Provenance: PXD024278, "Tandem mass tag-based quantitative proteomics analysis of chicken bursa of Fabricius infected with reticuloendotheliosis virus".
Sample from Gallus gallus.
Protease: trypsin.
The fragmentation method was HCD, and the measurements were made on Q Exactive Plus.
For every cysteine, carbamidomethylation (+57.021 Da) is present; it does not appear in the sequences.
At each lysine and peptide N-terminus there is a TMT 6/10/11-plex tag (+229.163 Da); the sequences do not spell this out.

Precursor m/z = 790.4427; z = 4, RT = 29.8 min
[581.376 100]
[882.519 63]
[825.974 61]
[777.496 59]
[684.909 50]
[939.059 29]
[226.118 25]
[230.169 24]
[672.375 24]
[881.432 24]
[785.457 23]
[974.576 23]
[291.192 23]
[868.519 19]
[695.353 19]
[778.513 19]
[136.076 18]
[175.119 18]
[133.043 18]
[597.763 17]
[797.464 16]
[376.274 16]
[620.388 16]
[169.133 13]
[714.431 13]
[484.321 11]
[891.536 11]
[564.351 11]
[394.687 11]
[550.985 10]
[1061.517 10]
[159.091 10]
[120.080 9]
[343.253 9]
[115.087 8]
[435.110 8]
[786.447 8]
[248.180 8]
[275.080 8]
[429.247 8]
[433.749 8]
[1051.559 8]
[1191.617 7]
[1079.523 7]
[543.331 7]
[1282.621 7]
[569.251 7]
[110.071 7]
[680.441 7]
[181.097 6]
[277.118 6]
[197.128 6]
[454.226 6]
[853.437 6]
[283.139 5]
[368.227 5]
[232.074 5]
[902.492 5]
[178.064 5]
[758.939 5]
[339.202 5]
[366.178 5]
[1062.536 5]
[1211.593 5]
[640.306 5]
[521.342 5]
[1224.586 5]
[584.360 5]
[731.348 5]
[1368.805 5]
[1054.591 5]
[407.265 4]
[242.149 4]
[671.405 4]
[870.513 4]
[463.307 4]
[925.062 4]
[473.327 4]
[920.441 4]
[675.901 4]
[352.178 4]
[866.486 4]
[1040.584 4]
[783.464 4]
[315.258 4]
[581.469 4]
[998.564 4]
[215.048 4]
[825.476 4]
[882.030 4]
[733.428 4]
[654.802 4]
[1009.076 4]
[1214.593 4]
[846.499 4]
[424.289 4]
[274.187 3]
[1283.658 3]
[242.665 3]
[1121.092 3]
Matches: {"IAEELPKEPQGIIACCNPVPPLVR": "99%"}
Modified residues: only the fixed ones | Formula: C135[13C]8H238N34[15N]2O39S2 | Calculated monoisotopic mass: 3157.7397 Da | Mass error: +0.6 ppm | Explained intensity: 64% | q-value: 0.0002 | From protein: Exosome complex component 10 (EXOSC10, A0A8V0ZSG2) | Residues: 497-520 | Protein's organism: Gallus gallus | Measured neutral mass: 3157.742 Da | Order not shown by the fragments: A2-E3, P21-L22
Interpreted peaks: 175.12 -> y1 | 274.19 -> y2 | 484.32 -> y4 | 242.67 -> y4++ | 581.38 -> y5 | 291.19 -> y5++ | 680.44 -> y6 | 777.50 -> y7 | 891.54 -> y8 | 1051.56 -> y9 | 1211.59 -> y10 | 1282.62 -> y11 | 343.25 -> b1 | 543.33 -> b3 | 672.38 -> b4 | 785.46 -> b5 | 882.52 -> b6 | 620.39 -> b7++ | 1368.81 -> b8 | 684.91 -> b8++ | 733.43 -> b9++ | 797.46 -> b10++ | 825.97 -> b11++ | 939.06 -> b13++ | 974.58 -> b14++ | 1054.59 -> b15++ | 1191.62 -> b17++ | 564.35 -> y5-NH3 | 675.90 -> b8-H2O++ | 315.26 -> a1 | 169.13 -> PV-CO internal | 197.13 -> PV internal | 226.12 -> PQ internal | 232.07 -> AC internal | 275.08 -> CN internal | 283.14 -> PQG internal | 407.27 -> VPPL internal | 435.11 -> CCN internal | 584.36 -> PKE internal | 866.49 -> PKEPQG internal | 133.04 -> C(cam) immonium | 230.17 -> intact tag